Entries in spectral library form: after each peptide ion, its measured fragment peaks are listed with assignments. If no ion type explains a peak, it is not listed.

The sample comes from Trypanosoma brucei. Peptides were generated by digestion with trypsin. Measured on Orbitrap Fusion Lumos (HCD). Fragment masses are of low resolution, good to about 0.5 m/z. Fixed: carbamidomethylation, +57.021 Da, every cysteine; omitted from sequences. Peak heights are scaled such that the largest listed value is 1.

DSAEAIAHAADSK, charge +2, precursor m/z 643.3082
```
129.2|0.673 = y1-H2O+
147.2|0.258 = y1+
175.1|0.607 = a2+
185.1|0.719 = b2-H2O+
203.1|0.432 = b2+
234.2|0.952 = y2+
256.1|0.999 = b3-H2O+
274.1|0.316 = b3+
403.3|0.372 = b4+ or y4-NH3+
420.2|0.306 = y4+
474.2|0.409 = b5+
491.3|0.620 = y5+
628.4|0.670 = y6+
634.4|0.633 = p-H2O++
699.4|1.000 = y7+
700.4|0.262 = y7+ isotope
812.5|0.498 = y8+
883.6|0.623 = y9+
884.5|0.259 = y9+ isotope
1012.6|0.297 = y10+
```
Match probability: 0.99

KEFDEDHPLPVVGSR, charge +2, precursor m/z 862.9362
```
158.1|0.078 = y1-NH3+
175.1|0.160 = y1+
319.2|0.089 = y3+
418.3|0.075 = y4+
481.4|0.085 = y9++
520.3|0.110 = b4+
603.4|0.083 = y11++
614.4|0.365 = y6+
615.4|0.106 = y6+ isotope
727.5|0.098 = y7+
734.5|0.170 = y13++
764.4|0.147 = b6+
799.3|0.125 = y14++
824.6|1.000 = y8+
825.6|0.290 = y8+ isotope
873.4|0.136 = a7+
901.4|0.236 = b7+
902.4|0.111 = b7+ isotope
961.6|0.398 = y9+
962.6|0.154 = y9+ isotope
1076.7|0.103 = y10+
1094.5|0.089 = b9-NH3+
1111.6|0.093 = b9+
1205.7|0.078 = y11+
```
Match probability: 0.99